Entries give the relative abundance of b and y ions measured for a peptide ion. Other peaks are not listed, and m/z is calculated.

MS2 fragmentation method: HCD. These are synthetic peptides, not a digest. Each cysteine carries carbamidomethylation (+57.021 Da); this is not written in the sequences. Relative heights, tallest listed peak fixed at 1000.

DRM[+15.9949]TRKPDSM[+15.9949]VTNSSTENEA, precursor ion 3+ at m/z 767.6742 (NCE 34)
219.098,211 y2
272.135,78 b2
333.140,468 y3
338.663,40 b5 2+
402.711,44 b6 2+
419.171,43 b3
451.237,80 b7 2+
462.183,51 y4
508.751,790 b8 2+
552.267,59 b9 2+
625.784,230 b10 2+
675.319,423 b11 2+
676.320,219 b5
725.842,372 b12 2+
782.864,894 b13 2+
826.380,675 b14 2+
869.896,588 b15 2+
920.420,448 b16 2+
984.941,1000 b17 2+
1016.494,103 b8
1041.963,387 b18 2+

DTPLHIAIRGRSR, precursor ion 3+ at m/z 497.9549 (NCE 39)
175.119,202 y1
217.082,148 b2
238.140,10 y4 2+
262.151,56 y2
314.135,16 b3
316.191,11 y5 2+
372.733,19 y6 2+
408.252,206 y7 2+
418.252,8 y3
427.219,4 b4
431.245,4 b8 2+
464.794,496 y8 2+
475.274,49 y4
533.323,1000 y9 2+
564.278,8 b5
589.865,481 y10 2+
631.375,4 y5
638.391,643 y11 2+
659.373,15 b12 2+
815.496,6 y7
928.580,5 y8

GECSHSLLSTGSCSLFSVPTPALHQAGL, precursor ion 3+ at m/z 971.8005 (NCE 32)
187.071,21 b2
189.123,27 y2
347.102,23 b3
388.219,36 y4
403.730,93 y8 2+
502.780,76 y10 2+
525.278,396 y5
536.740,21 b10 2+
565.251,30 b11 2+
571.193,72 b5
608.767,59 b12 2+
638.362,114 y6
658.225,101 b6
709.399,23 y7
732.298,31 b14 2+
771.309,218 b7
806.452,644 y8
884.393,420 b8
907.500,53 y9
971.425,211 b9
1004.552,1000 y10
1054.475,64 b20 2+
1072.473,50 b10
1103.621,96 y11
1129.494,51 b11
1190.653,124 y12
1216.526,53 b12
1337.721,106 y13
1376.557,24 b13
1463.589,52 b14
1576.673,31 b15
1723.741,17 b16
1909.842,14 b18

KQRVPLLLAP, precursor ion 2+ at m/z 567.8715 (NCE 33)
116.071,1000 y1
187.108,494 y2
361.737,129 b6 2+
418.279,562 b7 2+
439.795,159 y8 2+
474.821,637 b8 2+
510.340,489 b9 2+
722.467,98 b6
835.551,374 b7
948.635,339 b8
1019.672,297 b9

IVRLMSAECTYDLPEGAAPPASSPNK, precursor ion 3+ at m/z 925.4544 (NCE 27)
261.156,16 y2
350.685,13 y7 2+
358.208,61 y3
369.261,29 b3
399.211,256 y8 2+
445.241,57 y4
450.752,17 b8 2+
482.345,21 b4
530.768,23 b9 2+
532.273,37 y5
581.291,26 b10 2+
603.310,39 y6
611.807,503 y13 2+
613.385,106 b5
668.349,48 y14 2+
700.362,78 y7
700.417,35 b6
720.336,162 b12 2+
771.455,79 b7
776.879,35 b13 2+
797.415,1000 y8
868.452,233 y9
900.497,142 b8
939.489,83 y10
953.956,14 b17 2+
989.474,24 b18 2+
996.511,223 y11
1060.528,74 b9
1125.553,77 y12
1161.575,78 b10
1222.606,761 y13
1281.602,18 y24 2+
1324.639,30 b11
1335.690,25 y14
1439.666,333 b12
1450.717,37 y15
1552.750,438 b13
1977.941,29 b18

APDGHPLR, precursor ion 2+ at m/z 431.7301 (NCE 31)
175.119,156 y1
385.256,567 y3
396.212,1000 y7 2+
579.336,391 y5
694.363,594 y6

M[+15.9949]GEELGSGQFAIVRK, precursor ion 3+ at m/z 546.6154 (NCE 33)
147.113,211 y1
205.064,343 b2
258.187,41 y4 2+
293.705,116 y5 2+
303.214,176 y2
334.107,283 b3
367.240,214 y6 2+
402.282,374 y3
431.269,42 y7 2+
459.780,122 y8 2+
463.149,155 b4
503.296,145 y9 2+
515.366,644 y4
531.806,780 y10 2+
576.233,87 b5
586.404,1000 y5
588.348,396 y11 2+
633.255,63 b6
652.870,209 y12 2+
717.391,125 y13 2+
733.472,872 y6
745.902,200 y14 2+
861.531,69 y7
905.367,70 b9
918.552,97 y8
1005.584,46 y9
1062.605,138 y10

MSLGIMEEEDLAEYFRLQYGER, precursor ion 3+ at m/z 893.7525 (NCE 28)
175.119,71 y1
219.080,112 b2
389.185,227 b4
502.269,78 b5
716.354,46 y11 2+
772.896,95 y12 2+
830.410,74 y13 2+
959.453,229 y15 2+
1023.974,418 y16 2+
1089.494,1000 y17 2+
1146.036,148 y18 2+
1174.547,469 y19 2+
1231.089,118 y20 2+
1231.622,174 y9

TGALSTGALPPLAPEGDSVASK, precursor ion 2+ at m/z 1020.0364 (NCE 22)
147.113,8 y1
159.076,2 b2
230.114,23 b3
234.145,17 y2
305.182,27 y3
343.198,25 b4
404.250,3 y4
430.230,40 b5
491.282,10 y5
531.277,24 b6
588.299,13 b7
606.309,3 y6
634.330,37 y13 2+
659.336,171 b8
663.331,11 y7
690.872,3 y14 2+
772.420,576 b9
805.425,5 y17 2+
848.941,9 y18 2+
869.473,17 b10
889.426,141 y9
905.483,4 y19 2+
960.463,57 y10
1073.547,5 y11
1079.609,18 b12
1150.647,48 b13
1170.600,34 y12
1267.653,1000 y13
1380.737,63 y14
1451.774,17 y15
1508.796,27 y16
1548.790,4 b17
1609.843,11 y17
1696.875,7 y18
1805.928,3 b20

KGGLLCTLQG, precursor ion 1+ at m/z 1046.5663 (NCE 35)
186.124,42 b2
204.098,156 y2
243.145,117 b3
317.182,81 y3
356.229,562 b4
418.230,27 y4
469.313,1000 b5
578.260,67 y5
629.344,497 b6
691.344,32 y6
730.392,450 b7
843.476,526 b8
861.450,10 y8
918.471,33 y9
971.534,260 b9

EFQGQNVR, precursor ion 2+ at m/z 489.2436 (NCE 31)
175.119,175 y1
274.187,76 y2
277.118,67 b2
351.188,39 y6 2+
388.230,245 y3
405.177,17 b3
424.722,20 y7 2+
516.289,118 y4
573.310,1000 y5
701.369,500 y6

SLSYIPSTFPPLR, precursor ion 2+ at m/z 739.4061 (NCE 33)
175.119,19 y1
201.123,137 b2
288.155,111 b3
385.256,11 y3
451.219,69 b4
457.758,50 y8 2+
482.309,105 y4
514.300,9 y9 2+
564.303,22 b5
629.377,31 y5
730.425,22 y6
817.457,32 y7
914.509,1000 y8
1027.594,68 y9
1190.657,23 y10
1277.689,46 y11

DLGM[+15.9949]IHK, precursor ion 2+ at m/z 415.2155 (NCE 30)
147.113,286 y1
229.118,162 b2
284.172,244 y2
301.160,142 y5 2+
357.702,239 y6 2+
397.256,76 y3
433.175,20 b4
544.291,83 y4
601.313,1000 y5
683.318,14 b6
714.397,107 y6